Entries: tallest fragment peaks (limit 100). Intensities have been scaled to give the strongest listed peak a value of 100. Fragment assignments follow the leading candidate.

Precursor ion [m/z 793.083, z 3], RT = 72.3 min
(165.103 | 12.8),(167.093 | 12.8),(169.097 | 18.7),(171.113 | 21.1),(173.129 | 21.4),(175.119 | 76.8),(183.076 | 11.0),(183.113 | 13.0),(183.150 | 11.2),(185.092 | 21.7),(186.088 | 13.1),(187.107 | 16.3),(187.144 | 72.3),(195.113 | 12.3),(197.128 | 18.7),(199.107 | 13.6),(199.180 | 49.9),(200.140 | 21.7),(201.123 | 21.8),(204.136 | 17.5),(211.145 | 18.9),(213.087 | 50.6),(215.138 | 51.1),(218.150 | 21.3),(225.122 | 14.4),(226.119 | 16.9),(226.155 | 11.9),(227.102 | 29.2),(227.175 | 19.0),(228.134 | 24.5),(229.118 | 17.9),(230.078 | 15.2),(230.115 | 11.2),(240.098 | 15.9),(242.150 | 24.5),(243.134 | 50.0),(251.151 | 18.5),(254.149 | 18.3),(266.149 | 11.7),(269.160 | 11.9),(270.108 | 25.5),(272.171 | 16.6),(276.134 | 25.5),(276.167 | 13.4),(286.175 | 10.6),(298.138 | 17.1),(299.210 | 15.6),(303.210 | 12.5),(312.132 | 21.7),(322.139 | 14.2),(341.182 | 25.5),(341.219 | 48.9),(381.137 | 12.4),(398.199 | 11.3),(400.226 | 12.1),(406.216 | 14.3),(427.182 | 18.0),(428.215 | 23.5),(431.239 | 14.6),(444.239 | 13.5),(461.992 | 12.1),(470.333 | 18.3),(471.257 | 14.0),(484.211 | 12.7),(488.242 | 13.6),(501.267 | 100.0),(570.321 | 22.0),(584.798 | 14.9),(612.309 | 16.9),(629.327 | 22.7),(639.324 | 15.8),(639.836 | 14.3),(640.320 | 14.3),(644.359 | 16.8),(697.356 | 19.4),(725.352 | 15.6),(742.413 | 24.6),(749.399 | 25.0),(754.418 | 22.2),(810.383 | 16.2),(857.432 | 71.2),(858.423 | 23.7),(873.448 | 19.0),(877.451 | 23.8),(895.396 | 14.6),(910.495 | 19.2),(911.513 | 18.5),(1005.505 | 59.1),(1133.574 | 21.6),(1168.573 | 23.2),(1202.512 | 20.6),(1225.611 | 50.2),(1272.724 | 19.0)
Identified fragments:
501.267  y5
857.432  y8
1225.611  y12
270.108  GPD internal
341.182  PSVG internal
742.413  y7
1168.573  y11
629.327  y6
754.418  b7
570.321  b5
201.123  y2-NH3
200.140  y2-H2O
218.150  y2
171.113  b1
910.495  b9
427.182  PDVD internal
298.138  PEA internal
612.309  y6-NH3
299.210  b2
725.352  y14-H2O++
584.798  y11++
471.257  b4
444.239  y4
Interpretation: [+57.0215]-IKGDVPSVGLEGPDVDLQGPEAK
Certainty: 0.75
Lower-ranked matches: IK[+57.0215]GDVPSVGLEGPDVDLQGPEAK 0.10
The site of the modification is ambiguous.
Species: Homo sapiens

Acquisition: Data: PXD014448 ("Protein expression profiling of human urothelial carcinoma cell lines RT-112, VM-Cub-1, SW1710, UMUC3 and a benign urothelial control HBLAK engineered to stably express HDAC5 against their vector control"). The sample comes from Homo sapiens. The study examines how stable lentiviral overexpression of HDAC5 changes the proteome of four urothelial carcinoma cell lines (RT112, VM-Cub-1, SW1710, UM-UC-3), each compared with its vector-only control. A benign immortalized urothelial cell line (HBLAK) with vector only was included as a non-cancerous reference. Recorded for this sample: strain: HBLAK; material: cultured cells; genotype: empty vector control; health: benign urothelial; medium: CnT-Prime epithelial culture medium. Protein digestion was performed with trypsin. Instrument = Q Exactive; fragmentation = HCD.